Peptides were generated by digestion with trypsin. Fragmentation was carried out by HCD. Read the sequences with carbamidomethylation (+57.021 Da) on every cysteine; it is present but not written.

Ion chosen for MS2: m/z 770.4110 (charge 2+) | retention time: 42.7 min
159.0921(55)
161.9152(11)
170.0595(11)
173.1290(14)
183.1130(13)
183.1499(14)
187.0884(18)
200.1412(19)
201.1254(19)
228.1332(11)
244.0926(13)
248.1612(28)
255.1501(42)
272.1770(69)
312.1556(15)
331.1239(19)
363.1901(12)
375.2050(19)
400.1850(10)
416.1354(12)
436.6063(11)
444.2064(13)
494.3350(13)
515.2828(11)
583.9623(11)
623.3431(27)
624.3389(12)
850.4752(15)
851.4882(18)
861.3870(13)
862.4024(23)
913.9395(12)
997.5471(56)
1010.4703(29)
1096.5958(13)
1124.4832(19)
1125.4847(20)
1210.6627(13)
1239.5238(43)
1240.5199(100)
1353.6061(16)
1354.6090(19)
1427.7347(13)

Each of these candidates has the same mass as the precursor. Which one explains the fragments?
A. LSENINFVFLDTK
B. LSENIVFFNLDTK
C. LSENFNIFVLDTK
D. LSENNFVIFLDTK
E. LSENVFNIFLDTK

E, i.e. LSENVFNIFLDTK.

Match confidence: near certain
Peak annotations:
a2: 173.1290
b2-H2O: 183.1130
b2: 201.1254
y2: 248.1612
b3-H2O: 312.1556
y3: 363.1901
internal-FNI: 375.2050
b4: 444.2064
y5: 623.3431
y7: 850.4752
y8: 997.5471
y9: 1096.5958
y10: 1210.6627